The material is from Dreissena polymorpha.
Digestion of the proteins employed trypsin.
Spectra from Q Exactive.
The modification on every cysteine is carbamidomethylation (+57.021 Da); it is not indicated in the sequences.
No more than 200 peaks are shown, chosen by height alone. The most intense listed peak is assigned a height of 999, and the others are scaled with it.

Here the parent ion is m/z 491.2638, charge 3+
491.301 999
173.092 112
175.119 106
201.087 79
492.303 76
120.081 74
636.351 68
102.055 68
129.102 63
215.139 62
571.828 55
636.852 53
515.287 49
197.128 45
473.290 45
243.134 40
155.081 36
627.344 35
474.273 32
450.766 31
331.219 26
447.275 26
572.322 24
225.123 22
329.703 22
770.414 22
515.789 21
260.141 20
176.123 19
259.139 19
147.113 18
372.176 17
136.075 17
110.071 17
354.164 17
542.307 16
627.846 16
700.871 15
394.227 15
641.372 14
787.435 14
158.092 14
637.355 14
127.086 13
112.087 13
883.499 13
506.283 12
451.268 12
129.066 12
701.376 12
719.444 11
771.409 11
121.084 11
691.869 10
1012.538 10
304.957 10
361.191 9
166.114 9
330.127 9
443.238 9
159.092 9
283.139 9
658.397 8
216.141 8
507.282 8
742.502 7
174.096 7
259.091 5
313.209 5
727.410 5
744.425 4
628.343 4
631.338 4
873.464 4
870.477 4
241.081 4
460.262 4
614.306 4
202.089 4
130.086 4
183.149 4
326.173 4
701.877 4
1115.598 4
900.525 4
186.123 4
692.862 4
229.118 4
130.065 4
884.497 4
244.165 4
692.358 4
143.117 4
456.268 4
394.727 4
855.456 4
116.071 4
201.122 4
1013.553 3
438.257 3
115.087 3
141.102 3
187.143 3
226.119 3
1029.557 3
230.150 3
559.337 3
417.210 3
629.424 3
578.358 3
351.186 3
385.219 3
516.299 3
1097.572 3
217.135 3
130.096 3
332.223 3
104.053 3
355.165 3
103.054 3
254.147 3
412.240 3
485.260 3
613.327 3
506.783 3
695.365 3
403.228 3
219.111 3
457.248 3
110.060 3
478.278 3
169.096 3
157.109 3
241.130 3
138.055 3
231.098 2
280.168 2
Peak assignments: 102.055 E immonium, 112.087 R-17 immonium, 157.109 y1-18, 158.092 y1-17, 166.114 y2^2, 173.092 a2, 174.096 a2+i, 175.119 y1, 176.123 y1+i, 201.087 b2, 201.122 internal EV-28, 202.089 b2+i, 215.139 internal EI-28, 216.141 internal EI-28+i, 225.123 internal EI-18, 229.118 internal EV, 231.098 internal EE-28, 241.081 internal EE-18, 243.134 internal EI, 259.091 internal EE, 280.168 y4^2, 313.209 y2-18, 329.703 y5^2, 330.127 b3, 331.219 y2, 332.223 y2+i, 354.164 internal EEI-18, 355.165 internal EEI-18+i, 372.176 internal EEI, 385.219 y6-18^2, 394.227 y6^2, 394.727 y6^2+i, 443.238 y3-17, 450.766 y7^2, 451.268 y7^2+i, 460.262 y3, 485.260 p-18^3, 506.283 y8-18^2, 506.783 y8-18^2+i, 515.287 y8^2, 515.789 y8^2+i, 542.307 y4-17, 559.337 y4, 571.828 y9^2, 627.344 y10-18^2, 627.846 y10-18^2+i, 628.343 y10-18^2+2i, 636.351 y10^2, 636.852 y10^2+i, 637.355 y10^2+2i, 641.372 y5-17, 658.397 y5, 691.869 y11-18^2, 692.358 y11-17^2, 692.862 y11-17^2+i, 700.871 y11^2, 701.376 y11^2+i, 701.877 y11^2+2i, 770.414 y6-17, 787.435 y6, 883.499 y7-17, 884.497 y7-17+i, 900.525 y7, 1012.538 y8-17, 1029.557 y8
Ranking:
  AEEIEIEVVERR	near certain
PTMs: none; Theoretical neutral mass: 1470.7678 Da; Precursor mass error: +1.2 ppm; Protein match: Band 7 domain-containing protein (DPMN_008457, A0A9D4RZP2); Residues the ladder does not order: none